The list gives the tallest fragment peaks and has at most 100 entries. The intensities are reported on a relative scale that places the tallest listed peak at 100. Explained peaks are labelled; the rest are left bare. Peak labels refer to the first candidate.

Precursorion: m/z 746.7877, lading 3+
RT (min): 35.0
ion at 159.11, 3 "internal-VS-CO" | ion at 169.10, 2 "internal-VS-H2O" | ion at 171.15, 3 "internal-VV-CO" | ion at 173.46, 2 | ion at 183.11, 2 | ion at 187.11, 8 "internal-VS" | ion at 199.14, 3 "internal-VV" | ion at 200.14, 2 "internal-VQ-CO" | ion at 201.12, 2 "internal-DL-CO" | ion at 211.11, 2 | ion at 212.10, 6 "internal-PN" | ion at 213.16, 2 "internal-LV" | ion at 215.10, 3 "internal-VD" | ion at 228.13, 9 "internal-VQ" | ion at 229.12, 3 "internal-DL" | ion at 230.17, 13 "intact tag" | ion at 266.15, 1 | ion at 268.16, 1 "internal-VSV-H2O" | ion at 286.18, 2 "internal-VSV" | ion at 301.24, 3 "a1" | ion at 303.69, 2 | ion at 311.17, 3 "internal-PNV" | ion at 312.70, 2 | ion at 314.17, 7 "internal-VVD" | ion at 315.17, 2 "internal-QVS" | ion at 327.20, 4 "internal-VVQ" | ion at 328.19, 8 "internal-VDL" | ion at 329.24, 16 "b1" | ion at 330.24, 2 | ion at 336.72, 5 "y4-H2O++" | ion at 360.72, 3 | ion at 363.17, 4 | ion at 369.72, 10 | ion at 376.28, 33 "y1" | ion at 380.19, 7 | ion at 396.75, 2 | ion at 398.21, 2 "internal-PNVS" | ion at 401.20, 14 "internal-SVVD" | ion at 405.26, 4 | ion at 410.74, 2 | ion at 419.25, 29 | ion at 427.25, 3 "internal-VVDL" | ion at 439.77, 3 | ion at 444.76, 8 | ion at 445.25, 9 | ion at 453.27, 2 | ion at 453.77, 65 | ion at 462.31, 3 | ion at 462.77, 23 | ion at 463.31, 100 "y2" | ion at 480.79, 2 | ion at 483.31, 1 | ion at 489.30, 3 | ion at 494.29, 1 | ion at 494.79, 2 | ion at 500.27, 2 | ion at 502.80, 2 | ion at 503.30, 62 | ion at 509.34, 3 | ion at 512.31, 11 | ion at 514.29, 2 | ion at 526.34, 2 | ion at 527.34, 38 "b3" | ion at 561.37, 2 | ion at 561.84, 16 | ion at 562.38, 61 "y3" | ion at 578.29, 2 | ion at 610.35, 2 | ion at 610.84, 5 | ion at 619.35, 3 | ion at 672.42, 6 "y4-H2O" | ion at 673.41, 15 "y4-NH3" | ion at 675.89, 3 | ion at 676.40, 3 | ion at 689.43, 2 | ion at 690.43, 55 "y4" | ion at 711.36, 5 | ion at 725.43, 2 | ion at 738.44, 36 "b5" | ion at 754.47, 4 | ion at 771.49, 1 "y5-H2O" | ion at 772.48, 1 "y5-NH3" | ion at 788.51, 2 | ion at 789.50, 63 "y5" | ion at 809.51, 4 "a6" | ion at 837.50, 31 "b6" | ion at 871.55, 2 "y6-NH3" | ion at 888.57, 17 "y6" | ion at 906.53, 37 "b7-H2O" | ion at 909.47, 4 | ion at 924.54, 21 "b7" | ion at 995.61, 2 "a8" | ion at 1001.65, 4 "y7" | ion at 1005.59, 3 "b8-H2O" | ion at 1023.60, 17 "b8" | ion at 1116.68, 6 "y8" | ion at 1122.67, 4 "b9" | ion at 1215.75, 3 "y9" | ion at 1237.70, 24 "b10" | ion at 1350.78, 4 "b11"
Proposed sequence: [TMT6plex]-VPTPNVSVVDLVVQVSK[TMT6plex] (confidence 99%)
Mods: a TMT 6/10/11-plex tag on the N-terminus and a TMT 6/10/11-plex tag on K17
Mass error: +0.5 ppm
Bond coverage: 14 of 16
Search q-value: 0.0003
Measured neutral mass: 2237.341 Da
Stretches of unproven order: P2-T3, P4-N5

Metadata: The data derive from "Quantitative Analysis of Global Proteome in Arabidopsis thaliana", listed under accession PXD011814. Material from Arabidopsis thaliana was analysed. Recorded for this sample: material: seedling. Digestion: trypsin. Setup: Q Exactive, HCD.